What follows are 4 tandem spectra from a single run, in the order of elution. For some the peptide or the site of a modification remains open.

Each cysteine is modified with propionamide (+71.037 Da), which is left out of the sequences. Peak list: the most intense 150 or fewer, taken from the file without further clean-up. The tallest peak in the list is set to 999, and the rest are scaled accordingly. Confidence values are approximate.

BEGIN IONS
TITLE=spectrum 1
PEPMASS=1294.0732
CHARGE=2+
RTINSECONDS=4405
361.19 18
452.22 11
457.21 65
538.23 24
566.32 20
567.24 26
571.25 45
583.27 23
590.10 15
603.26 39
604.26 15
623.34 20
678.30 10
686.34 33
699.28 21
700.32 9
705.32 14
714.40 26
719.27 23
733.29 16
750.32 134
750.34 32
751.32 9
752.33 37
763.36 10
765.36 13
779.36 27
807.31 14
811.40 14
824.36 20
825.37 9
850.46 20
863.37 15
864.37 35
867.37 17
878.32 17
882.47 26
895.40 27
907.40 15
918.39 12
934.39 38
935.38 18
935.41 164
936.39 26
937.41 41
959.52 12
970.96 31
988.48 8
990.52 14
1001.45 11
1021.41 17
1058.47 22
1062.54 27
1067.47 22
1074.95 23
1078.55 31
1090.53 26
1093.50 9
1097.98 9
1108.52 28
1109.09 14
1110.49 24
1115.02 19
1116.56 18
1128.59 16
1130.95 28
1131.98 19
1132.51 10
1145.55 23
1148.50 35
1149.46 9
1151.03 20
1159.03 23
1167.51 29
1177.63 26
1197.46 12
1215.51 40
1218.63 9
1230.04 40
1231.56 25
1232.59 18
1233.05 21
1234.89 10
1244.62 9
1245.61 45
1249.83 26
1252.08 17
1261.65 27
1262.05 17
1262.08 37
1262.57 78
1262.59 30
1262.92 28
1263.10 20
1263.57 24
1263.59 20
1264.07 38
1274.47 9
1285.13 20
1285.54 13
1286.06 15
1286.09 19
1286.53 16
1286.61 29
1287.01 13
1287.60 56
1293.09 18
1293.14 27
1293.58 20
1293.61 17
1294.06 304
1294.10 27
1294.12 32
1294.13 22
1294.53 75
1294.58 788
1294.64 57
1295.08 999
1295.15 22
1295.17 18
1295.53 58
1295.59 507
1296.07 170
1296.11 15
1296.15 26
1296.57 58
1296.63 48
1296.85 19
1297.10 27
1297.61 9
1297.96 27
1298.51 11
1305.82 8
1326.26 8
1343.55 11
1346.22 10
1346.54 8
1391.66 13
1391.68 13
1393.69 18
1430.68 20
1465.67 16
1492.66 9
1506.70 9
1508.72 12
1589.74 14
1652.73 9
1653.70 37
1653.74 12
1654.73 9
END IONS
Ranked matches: none found

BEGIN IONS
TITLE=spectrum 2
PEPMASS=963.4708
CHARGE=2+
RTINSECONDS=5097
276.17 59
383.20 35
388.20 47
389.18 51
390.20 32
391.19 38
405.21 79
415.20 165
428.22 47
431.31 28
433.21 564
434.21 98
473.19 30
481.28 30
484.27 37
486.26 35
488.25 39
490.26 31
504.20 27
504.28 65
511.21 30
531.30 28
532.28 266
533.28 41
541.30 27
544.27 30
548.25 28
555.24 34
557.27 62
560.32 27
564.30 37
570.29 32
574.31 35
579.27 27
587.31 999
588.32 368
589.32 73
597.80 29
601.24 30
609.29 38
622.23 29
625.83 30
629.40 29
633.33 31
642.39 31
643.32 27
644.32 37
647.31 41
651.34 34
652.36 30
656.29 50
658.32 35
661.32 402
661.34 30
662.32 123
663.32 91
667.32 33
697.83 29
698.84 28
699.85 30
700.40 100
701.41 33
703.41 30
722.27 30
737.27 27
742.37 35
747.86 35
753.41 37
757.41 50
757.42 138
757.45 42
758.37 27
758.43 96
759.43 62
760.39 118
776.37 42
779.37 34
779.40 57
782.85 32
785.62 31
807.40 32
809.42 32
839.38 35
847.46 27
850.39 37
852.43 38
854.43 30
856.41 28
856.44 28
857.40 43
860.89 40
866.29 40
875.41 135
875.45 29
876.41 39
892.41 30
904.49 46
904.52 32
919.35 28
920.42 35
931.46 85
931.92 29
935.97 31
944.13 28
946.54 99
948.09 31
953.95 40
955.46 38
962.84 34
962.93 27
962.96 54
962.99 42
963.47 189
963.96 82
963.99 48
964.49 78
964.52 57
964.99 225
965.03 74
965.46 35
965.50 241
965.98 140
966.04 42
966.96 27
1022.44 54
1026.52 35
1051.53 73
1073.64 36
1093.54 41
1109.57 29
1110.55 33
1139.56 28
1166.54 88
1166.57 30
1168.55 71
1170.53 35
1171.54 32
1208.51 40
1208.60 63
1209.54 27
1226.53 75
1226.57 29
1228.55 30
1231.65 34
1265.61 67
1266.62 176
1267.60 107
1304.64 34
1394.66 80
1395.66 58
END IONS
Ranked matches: {"[Formyl]-VGTYVEVDMFGLPVDTR": "doubtful, 35%", "anything else": "leaning, 65%"}
Fragment matches:
276.17  y2
391.19  y3
490.26  y4
587.31  y5
700.40  y6
757.42  y7
904.49  y8
1022.44  b9
1226.53  b11
570.29  y5-NH3
758.37  b7-H2O
1208.51  b11-H2O
963.47  precursor++
588.32  y5 isotope
589.32  y5 2nd isotope
701.41  y6 isotope
758.43  y7 isotope
759.43  y7 2nd isotope

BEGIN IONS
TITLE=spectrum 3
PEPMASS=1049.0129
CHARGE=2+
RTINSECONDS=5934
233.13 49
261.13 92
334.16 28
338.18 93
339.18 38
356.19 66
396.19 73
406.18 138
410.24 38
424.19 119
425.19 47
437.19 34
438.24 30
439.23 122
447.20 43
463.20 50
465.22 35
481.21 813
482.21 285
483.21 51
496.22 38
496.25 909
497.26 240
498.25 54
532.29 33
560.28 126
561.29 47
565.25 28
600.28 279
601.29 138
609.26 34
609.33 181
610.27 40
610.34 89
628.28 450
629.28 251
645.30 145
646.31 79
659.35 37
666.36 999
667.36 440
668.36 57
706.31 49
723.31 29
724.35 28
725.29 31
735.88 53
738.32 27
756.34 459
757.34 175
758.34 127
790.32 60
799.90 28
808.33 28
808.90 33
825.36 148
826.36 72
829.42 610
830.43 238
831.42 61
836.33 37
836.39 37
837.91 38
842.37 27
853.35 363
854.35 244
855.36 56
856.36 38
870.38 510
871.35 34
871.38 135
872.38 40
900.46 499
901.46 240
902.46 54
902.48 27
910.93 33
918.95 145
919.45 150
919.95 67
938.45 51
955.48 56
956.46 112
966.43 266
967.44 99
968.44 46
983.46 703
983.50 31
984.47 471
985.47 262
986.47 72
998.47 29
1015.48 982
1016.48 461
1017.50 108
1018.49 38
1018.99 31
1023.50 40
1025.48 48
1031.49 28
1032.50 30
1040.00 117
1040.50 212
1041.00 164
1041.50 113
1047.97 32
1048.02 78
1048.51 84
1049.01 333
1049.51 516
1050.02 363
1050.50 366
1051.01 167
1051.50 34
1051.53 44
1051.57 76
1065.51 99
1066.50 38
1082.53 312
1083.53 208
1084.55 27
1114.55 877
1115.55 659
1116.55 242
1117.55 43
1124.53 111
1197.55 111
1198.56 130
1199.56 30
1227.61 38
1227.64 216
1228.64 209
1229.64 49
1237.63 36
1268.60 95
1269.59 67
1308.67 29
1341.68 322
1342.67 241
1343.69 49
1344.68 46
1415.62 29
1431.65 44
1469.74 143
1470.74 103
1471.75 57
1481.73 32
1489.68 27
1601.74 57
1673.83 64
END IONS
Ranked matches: no confident match

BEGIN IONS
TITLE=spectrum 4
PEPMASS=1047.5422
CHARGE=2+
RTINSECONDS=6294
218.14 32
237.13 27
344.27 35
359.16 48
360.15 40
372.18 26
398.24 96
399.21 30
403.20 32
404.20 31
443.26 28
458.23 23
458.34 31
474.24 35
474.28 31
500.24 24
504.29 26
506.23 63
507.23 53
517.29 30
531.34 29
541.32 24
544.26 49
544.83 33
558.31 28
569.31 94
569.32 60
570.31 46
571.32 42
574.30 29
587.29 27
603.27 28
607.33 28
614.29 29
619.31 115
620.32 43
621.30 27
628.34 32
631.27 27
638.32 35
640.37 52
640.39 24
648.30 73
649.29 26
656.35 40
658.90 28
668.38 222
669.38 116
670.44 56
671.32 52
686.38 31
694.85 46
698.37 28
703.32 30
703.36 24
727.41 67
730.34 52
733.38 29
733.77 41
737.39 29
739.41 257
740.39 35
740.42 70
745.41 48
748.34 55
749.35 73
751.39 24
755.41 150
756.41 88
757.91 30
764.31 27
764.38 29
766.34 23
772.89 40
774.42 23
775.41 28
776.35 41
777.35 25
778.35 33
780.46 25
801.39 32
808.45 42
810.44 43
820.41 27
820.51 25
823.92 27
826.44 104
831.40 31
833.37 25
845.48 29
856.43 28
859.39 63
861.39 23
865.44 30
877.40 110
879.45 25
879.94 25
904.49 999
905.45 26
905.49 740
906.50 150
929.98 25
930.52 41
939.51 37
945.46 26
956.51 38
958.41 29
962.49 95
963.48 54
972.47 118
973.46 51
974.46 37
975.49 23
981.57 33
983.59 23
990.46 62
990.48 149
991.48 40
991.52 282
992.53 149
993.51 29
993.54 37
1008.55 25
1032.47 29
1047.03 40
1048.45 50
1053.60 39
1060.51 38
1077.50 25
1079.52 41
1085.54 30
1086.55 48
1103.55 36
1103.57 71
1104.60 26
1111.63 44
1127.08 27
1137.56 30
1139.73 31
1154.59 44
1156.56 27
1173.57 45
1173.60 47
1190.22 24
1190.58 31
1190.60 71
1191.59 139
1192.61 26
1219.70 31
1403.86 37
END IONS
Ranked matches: {"TQEFIEELLSPPFGGLVAF": "fairly confident, 90%"}
Mods: none
Residues the ladder does not order: T1-E3, P11-V17, A18-F19
Fragment matches:
237.13  y2
904.49  y9
991.52  y10
1104.60  y11
359.16  b3
506.23  b4
619.31  b5
748.34  b6
877.40  b7
990.48  b8
1103.55  b9
1190.60  b10
730.34  b6-H2O
859.39  b7-H2O
972.47  b8-H2O
973.46  b8-NH3
1085.54  b9-H2O
1086.55  b9-NH3
1173.57  b10-NH3
962.49  a8
372.18  int(IEE)
569.31  int(PPFGGL)
620.32  b5 isotope
905.49  y9 isotope
906.50  y9 2nd isotope
974.46  b8-NH3 isotope
991.48  b8 isotope
992.53  y10 isotope
993.54  y10 2nd isotope

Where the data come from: In terms of species, the sample is from Homo sapiens. Recorded for this sample: material: cerebral cortex; clinical group: chronic traumatic encephalopathy; extract: sarkosyl-insoluble fraction. Enzyme: trypsin. Instrument of acquisition: timsTOF Pro.